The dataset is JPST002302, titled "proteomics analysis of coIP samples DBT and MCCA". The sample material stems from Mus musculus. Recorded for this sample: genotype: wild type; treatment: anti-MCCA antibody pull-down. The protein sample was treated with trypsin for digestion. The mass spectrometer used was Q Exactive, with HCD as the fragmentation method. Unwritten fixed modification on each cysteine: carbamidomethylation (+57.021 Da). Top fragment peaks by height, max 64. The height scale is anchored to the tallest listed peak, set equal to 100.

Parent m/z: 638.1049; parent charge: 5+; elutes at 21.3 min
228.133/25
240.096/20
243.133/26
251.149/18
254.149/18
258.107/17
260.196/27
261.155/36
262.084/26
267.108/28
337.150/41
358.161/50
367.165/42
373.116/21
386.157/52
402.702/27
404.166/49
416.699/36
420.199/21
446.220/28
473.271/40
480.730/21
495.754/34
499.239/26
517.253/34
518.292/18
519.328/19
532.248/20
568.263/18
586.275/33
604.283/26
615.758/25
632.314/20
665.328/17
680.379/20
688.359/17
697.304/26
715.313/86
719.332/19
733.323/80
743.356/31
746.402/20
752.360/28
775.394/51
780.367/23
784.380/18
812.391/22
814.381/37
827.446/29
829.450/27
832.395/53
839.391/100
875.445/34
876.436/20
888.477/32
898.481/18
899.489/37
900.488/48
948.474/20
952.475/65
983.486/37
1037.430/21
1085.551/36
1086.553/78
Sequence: EHHLSEVQNM[Oxidation]ASEEKLEQVLSSM[Oxidation]KENK [very high, 99%]
Modifications: oxidation on M10 and oxidation on M23; Monoisotopic mass: 3185.4969 Da; Protein match: Isocitrate dehydrogenase [NAD] subunit, mitochondrial (Idh3b, Q91VA7); Protein positions: 81-107; Organism: Mus musculus; Precursor neutral mass: 3185.488 Da
Peaks accounted for: 228.13: int VQ, 240.10: int EQ-H2O, 243.13: int LE, 251.15: int HL, 258.11: int EQ, 261.16: y2, 262.08: int NM[Oxidation], 267.11: b2, 358.16: b6-H2O++, 367.17: b6++, 386.16: b3-H2O, 404.17: b3, 416.70: b7++, 420.20: y7++, 480.73: b8++, 499.24: b4-H2O, 517.25: b4, 518.29: y4, 586.28: b5-H2O, 604.28: b5, 632.31: y16+++, 665.33: y5, 688.36: y6-CH4SO, 715.31: b6-H2O, 733.32: b6, 752.36: y6, 775.39: y7-CH4SO, 812.39: b21+++, 814.38: b7-H2O, 832.40: b7, 839.39: y7, 888.48: y8-CH4SO, 952.48: y8, 983.49: y17++